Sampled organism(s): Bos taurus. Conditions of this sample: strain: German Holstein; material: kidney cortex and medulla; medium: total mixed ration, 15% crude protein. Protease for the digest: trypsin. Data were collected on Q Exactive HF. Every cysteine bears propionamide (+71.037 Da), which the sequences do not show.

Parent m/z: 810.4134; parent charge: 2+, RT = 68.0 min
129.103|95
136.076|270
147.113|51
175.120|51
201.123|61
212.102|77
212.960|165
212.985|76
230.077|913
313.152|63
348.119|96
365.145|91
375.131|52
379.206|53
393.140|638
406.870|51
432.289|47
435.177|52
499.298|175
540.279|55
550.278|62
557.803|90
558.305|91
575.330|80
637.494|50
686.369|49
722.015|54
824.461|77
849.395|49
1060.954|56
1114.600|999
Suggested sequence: DNYIPNTLNPVFGR
Posterior probability: 0.90
Theoretical neutral mass: 1618.8104 Da
Explained intensity: 74%
Protein's organism: Bos taurus
Measured neutral mass: 1618.812 Da
Order taken from the database: D1-N2, P5-N9, P10-V11, F12-G13
Peaks accounted for: 136.076: imm Y; 175.120: y1+; 212.102: internal-PN; 230.077: b2+; 313.152: internal-PNT; 365.145: a3+; 375.131: b3-H2O+; 379.206: y3+; 393.140: b3+; 540.279: internal-PNTLN; 557.803: y10++; 558.305: y5-NH3+; 575.330: y5+; 1114.600: y10+